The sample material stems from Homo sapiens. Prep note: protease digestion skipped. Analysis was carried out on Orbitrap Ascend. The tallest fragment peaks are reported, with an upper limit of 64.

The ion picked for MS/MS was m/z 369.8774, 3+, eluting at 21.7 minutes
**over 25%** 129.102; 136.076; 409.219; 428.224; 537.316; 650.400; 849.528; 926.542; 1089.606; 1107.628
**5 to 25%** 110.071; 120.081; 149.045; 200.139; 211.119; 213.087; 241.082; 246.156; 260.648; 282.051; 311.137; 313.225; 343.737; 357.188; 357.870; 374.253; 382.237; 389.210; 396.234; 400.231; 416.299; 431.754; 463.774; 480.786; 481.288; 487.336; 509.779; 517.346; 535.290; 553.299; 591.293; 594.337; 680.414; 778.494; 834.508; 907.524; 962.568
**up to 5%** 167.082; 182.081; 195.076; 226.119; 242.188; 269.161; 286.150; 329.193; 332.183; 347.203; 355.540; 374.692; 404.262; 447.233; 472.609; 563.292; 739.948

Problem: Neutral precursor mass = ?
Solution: The m/z less the proton mass (1.00728), all multiplied by 3, is 1106.610 Da.

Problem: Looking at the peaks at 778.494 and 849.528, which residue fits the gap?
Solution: They sit 71.034 apart, and that matches alanine (A) (residue mass 71.037).

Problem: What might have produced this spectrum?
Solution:
#1 EEAKLKARY - 0.99

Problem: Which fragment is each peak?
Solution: 136.08 imm Y, 182.08 y1, 241.08 b2-H2O, 260.65 y4-NH3(2+), 269.16 y4(2+), 313.23 int(AKL), 409.22 y3, 463.77 b8(2+), 480.79 y8-H2O(2+), 481.29 y8-H2O(2+) isotope, 537.32 y4, 553.30 b5-H2O, 650.40 y5, 778.49 y6, 849.53 y7, 926.54 b8

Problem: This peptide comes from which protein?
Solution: cAMP-regulated phosphoprotein 19 (ARPP19, P56211), residues 28 to 36.

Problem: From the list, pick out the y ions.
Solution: y1, y3, y4, y5, y6 and y7.

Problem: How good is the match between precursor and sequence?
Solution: A theoretical m/z of 369.8767 puts the error at +1.8 ppm.

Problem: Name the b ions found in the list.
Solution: b8.